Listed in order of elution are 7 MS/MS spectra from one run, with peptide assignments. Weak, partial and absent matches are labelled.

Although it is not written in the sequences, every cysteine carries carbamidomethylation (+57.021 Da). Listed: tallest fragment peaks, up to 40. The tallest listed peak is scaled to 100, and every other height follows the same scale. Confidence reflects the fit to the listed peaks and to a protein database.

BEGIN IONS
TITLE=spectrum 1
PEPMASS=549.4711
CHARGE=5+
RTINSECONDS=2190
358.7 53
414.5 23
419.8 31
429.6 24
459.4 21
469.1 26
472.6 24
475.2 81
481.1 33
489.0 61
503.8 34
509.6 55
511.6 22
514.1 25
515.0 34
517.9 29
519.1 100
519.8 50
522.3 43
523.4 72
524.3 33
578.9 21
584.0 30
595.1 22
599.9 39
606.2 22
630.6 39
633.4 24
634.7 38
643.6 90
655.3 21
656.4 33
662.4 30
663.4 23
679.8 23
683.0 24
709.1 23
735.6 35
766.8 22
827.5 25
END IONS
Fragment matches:
| m/z | ion |
|---|---|
| 489.0 | y(10)++ |
| 599.9 | b(10)++ |
| 643.6 | b(11)++ +S |
| 735.6 | b(13)++ +PS |
Putative peptide: VDKKNEGTYYSPSGSGPPPSGSHVAPK [high, 90%]
Matched intensity: 15%
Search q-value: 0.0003
Protein: ferroxidase (CP, A0A3Q1NJB1)
Residues: 481-507
Residues whose order the peaks leave open: V1-Y10, P12-S13, G14-P17, P18-K27

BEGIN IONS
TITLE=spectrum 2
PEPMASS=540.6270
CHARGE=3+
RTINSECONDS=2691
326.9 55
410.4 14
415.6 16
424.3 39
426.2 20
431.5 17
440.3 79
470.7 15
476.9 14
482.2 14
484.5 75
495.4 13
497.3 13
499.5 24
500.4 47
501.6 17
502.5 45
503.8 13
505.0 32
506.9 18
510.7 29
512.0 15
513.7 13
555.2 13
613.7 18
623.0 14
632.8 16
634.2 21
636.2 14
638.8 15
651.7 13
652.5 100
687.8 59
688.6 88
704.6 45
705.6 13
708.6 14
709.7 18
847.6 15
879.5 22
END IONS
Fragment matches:
| m/z | ion |
|---|---|
| 652.5 | y(5) |
| 326.9 | y(5)++ |
| 632.8 | y(11)++ |
| 484.5 | b(4) or b(9)++ |
Putative peptide: ELIQSVLGQNYDIK [low, 60%]

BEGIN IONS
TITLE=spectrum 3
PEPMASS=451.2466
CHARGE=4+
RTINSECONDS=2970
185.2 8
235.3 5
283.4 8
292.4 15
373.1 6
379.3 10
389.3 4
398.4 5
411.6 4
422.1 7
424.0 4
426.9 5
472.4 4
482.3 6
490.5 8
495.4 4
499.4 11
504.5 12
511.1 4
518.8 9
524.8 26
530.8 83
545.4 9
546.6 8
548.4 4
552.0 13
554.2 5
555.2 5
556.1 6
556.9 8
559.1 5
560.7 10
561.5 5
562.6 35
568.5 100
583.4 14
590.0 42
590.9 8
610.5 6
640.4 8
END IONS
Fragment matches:
| m/z | ion |
|---|---|
| 583.4 | y(5) |
| 292.4 | y(5)++ |
| 499.4 | y(9)++ |
| 530.8 | y(14)+++ |
| 504.5 | b(9)++ |
| 560.7 | b(10)++ +L |
| 610.5 | b(11)++ +V |
| 490.5 | y(9)-H2O++ |
| 552.0 | b(10)-H2O++ |
| 185.2 | a(2) |
| 640.4 | a(6) |
Putative peptide: VLARLDHDSLVHSSPR [very high, 99%]
Matched intensity: 35%
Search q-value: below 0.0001
Protein: Prostaglandin F2 receptor negative regulator (PTGFRN, F1MT41)
Residues: 330-345
Residues whose order the peaks leave open: V1-L2, A3-H7, D8-S9, H12-R16

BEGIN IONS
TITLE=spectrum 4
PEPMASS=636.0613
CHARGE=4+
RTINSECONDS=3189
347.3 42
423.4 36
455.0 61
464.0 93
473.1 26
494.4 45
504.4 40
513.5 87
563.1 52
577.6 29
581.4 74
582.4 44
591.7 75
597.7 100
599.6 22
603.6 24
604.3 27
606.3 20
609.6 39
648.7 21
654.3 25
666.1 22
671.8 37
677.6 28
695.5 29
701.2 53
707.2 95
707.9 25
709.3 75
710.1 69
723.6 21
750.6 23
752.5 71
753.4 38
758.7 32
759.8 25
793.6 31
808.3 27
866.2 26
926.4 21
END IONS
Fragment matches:
| m/z | ion |
|---|---|
| 347.3 | y(3) +ATR |
| 494.4 | y(4) +F |
| 581.4 | y(5) +S |
| 695.5 | y(6) +N |
| 752.5 | y(7) +G |
| 709.3 | y(13)++ |
| 473.1 | y(13)+++ |
| 758.7 | y(14)++ +V |
| 808.3 | y(15)++ +V |
| 423.4 | b(3) +ERH |
| 926.4 | b(8) |
| 464.0 | b(8)++ |
| 513.5 | b(9)++ +V |
| 563.1 | b(10)++ +V |
| 654.3 | b(18)+++ |
| 577.6 | y(16)+++ or b(5) |
| 753.4 | y(7) 13C |
Putative peptide: ERHPGSFDVVHVKDANGNSFATR at M+1 [moderate, 80%]

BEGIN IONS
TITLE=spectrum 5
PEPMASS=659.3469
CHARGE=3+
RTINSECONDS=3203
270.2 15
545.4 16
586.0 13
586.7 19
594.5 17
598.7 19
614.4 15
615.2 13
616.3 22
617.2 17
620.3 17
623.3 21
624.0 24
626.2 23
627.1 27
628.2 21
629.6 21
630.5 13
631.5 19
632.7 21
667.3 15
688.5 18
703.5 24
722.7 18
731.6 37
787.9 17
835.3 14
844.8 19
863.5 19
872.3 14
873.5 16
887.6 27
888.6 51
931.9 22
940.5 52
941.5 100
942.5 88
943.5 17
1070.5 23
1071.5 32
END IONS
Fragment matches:
| m/z | ion |
|---|---|
| 545.4 | y(4) |
| 616.3 | y(5) +A |
| 703.5 | y(6) +S |
| 863.5 | y(7) +C |
| 667.3 | y(11)++ |
| 731.6 | y(12)++ +Q |
| 787.9 | y(13)++ +I |
| 888.6 | y(15)++ +SN |
| 931.9 | y(16)++ +S |
| 594.5 | y(10)-H2O++ |
| 270.2 | b(3)-H2O |
Putative peptide: ISSNIQKITQCSAEIQR [very high, 99%]
Matched intensity: 25%
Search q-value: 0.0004
Protein: Syntaxin-7 (STX7, Q3ZBT5)
Residues: 18-34
Residues whose order the peaks leave open: S3-N4, K7-Q10, E14-R17

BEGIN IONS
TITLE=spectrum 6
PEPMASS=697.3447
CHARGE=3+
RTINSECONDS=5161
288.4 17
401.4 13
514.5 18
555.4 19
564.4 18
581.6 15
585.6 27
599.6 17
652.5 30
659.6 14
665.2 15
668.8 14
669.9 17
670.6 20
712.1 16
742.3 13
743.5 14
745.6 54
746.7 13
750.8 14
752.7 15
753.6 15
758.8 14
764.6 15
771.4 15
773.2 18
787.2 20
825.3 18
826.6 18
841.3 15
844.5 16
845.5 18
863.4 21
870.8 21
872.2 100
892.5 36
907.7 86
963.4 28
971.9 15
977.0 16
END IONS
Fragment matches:
| m/z | ion |
|---|---|
| 288.4 | y(2) +LR |
| 401.4 | y(3) +L |
| 514.5 | y(4) +L |
| 585.6 | y(5) +A |
| 745.6 | y(6) +C |
| 892.5 | y(7) +F |
| 652.5 | y(12)++ |
| 764.6 | y(14)++ +SH |
| 872.2 | y(16)++ +SQ |
| 907.7 | y(17)++ +A |
| 564.4 | b(11)++ |
| 845.5 | b(16)++ |
| 555.4 | b(11)-H2O++ |
| 746.7 | y(6) 13C |
Putative peptide: M(+15.99)EASQSHPAATAFCALLLR [very high, 99%]
Matched intensity: 52%
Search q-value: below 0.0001
Protein: Receptor for retinol uptake STRA6 (STRA6, Q0V8E7)
Residues: 573-591
Residues whose order the peaks leave open: M1-E2, S4-Q5, S6-H7, P8-T11, L18-R19

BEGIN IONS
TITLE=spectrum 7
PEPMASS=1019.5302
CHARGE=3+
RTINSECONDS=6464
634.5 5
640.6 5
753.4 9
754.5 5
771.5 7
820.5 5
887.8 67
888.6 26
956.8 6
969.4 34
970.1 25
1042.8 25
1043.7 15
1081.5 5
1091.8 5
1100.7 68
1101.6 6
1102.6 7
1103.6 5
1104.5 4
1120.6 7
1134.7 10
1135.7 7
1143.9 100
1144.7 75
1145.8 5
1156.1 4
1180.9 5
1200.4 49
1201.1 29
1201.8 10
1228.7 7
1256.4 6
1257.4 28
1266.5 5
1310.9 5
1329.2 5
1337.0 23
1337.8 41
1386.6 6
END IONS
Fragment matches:
| m/z | ion |
|---|---|
| 634.5 | y(6) |
| 820.5 | y(8) +AD |
| 1134.7 | y(10) +WK |
| 887.8 | y(17)++ |
| 969.4 | y(18)++ +Y |
| 1042.8 | y(19)++ +F |
| 1143.9 | y(21)++ +SD |
| 1200.4 | y(22)++ +I |
| 1337.0 | y(24)++ +CL |
| 771.5 | b(7) |
| 1120.6 | b(10) +SDF |
| 753.4 | b(7)-H2O |
| 1102.6 | b(10)-H2O |
| 754.5 | b(7)-H2O 13C |
| 1103.6 | b(10)-H2O 13C |
| 1135.7 | y(10) 13C |
Putative peptide: ATLVCLISDFYPGSVTVVWKADGSTITR [high, 90%]
Matched intensity: 48%
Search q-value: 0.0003
Residues whose order the peaks leave open: A1-V4, C5-L6, S8-D9, P12-V18, W19-K20, A21-D22, G23-R28

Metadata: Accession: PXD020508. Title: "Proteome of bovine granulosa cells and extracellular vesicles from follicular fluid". Derived from Bos taurus. Recorded for this sample: material: follicular fluid extracellular vesicles; setting: small antral follicles 3-6 mm; extract: SDS-PAGE 10 bands, in-gel trypsin digest. Proteolytic enzyme: trypsin. Measured on LTQ Orbitrap Velos. Fragment tolerance: 0.5 m/z.